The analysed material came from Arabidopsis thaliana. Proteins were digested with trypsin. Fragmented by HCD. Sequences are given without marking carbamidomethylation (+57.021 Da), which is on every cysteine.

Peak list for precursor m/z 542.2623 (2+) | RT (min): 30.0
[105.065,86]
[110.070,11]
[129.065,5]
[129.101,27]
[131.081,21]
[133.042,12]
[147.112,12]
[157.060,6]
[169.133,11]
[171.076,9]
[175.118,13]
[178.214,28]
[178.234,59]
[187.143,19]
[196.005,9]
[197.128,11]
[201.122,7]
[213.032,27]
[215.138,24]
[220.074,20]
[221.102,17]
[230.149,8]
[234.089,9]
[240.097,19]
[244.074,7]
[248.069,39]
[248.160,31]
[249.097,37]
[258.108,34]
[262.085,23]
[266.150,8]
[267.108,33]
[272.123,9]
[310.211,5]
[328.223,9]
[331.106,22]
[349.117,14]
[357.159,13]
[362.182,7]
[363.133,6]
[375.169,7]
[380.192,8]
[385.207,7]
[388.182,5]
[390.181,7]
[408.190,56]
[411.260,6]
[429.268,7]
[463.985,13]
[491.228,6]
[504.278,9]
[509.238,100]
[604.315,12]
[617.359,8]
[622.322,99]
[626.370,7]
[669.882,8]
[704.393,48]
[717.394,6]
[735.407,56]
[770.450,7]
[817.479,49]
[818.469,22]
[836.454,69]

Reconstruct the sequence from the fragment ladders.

Neutral mass 1082.510 Da (precursor m/z 542.2623, 2+).

y ladder, read from the C-terminal end, beginning with water plus a proton (19.018):
y1 147.112: +128.094 = K
y2 248.160: +101.048 = T
y3 408.190: +160.030 = C(+57.02)
y4 509.238: +101.048 = T
y5 622.322: +113.084 = L/I
y6 735.407: +113.085 = L/I
y7 836.454: +101.047 = T
Whole peptide (MH+) minus the last y ion: 247.06 = a gap that could be C(+57.02) + S

b series (read from the N-terminus; start 1.007, a proton):
b2 248.069: +247.062 = a gap that could be C(+57.02) + S
b3 349.117: +101.048 = T

From these steps alone: [247.062 Da]TLLTCTK. Read L as L or I.

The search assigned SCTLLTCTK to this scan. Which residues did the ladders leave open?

SC[Carbamidomethyl] weighs 247.063, for the gap of 247.062.
The peptide's calculated mass is 1082.510 Da.

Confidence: 99%
Identified fragments: y4 = 509.238, y5 = 622.322, y7 = 836.454, y3 = 408.190, y6 = 735.407, b2 = 248.069, y2 = 248.160, y1-H2O = 129.101, internal-TL = 215.138, internal-CT = 262.085, b3-H2O = 331.106, a2 = 220.074, internal-TL-CO = 187.143, b3 = 349.117, internal-CTL-H2O = 357.159, C(cam) immonium = 133.042, y1 = 147.112, y5-H2O = 604.315, internal-TL-H2O = 197.128, internal-CT-CO = 234.089, internal-TLL = 328.223, y2-H2O = 230.149, internal-CTL = 375.169, internal-CT-H2O = 244.074, internal-TLLT = 429.268, y3-H2O = 390.181, y6-H2O = 717.394, internal-TCT = 363.133, y4-H2O = 491.228, internal-TLL-H2O = 310.211